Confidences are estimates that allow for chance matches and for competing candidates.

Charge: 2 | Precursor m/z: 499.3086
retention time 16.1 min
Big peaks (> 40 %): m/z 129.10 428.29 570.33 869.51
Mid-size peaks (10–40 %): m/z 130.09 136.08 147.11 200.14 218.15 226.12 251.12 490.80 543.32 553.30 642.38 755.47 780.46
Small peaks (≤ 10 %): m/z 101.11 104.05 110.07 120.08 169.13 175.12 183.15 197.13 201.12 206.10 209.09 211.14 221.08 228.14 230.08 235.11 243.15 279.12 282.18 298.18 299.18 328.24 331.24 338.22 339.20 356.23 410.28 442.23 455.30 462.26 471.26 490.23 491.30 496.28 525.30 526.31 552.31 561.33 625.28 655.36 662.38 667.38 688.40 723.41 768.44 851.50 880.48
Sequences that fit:
  KNIVDPLAK	high
Calculated monoisotopic mass: 996.5968 Da | Precursor error: +5.9 ppm | Cleavages seen: 8 of 8 | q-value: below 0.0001 | From protein: Conserved hypothetical archaeal protein (MMP0091, Q6M127) | Observed mass: 996.603 Da | Order taken from the database: none
Annotation: 147.11 is y1, 218.15 is y2, 331.24 is y3, 428.29 is y4, 543.32 is y5, 642.38 is y6, 755.47 is y7, 869.51 is y8, 243.15 is b2, 356.23 is b3, 455.30 is b4, 570.33 is b5, 667.38 is b6, 780.46 is b7, 851.50 is b8, 129.10 is y1-H2O, 130.09 is y1-NH3, 200.14 is y2-H2O, 201.12 is y2-NH3, 410.28 is y4-H2O, 525.30 is y5-H2O, 226.12 is b2-NH3, 338.22 is b3-H2O, 339.20 is b3-NH3, 552.31 is b5-H2O, 553.30 is b5-NH3, 101.11 is a1, 328.24 is a3, 183.15 is PL-CO internal, 211.14 is PL internal, 228.14 is NI internal, 282.18 is PLA internal, 442.23 is NIVD internal

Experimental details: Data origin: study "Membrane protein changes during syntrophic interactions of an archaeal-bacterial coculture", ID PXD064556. The study covers Nitratidesulfovibrio vulgaris str. Hildenborough and Methanococcus maripaludis S2. Experimental condition: treatment: monoculture; material: whole cells; medium: CCMA medium, anaerobic, 37 °C; time: stationary phase. Protease for the digest: trypsin. The instrument in this experiment was Orbitrap Exploris 480; ions were fragmented by HCD.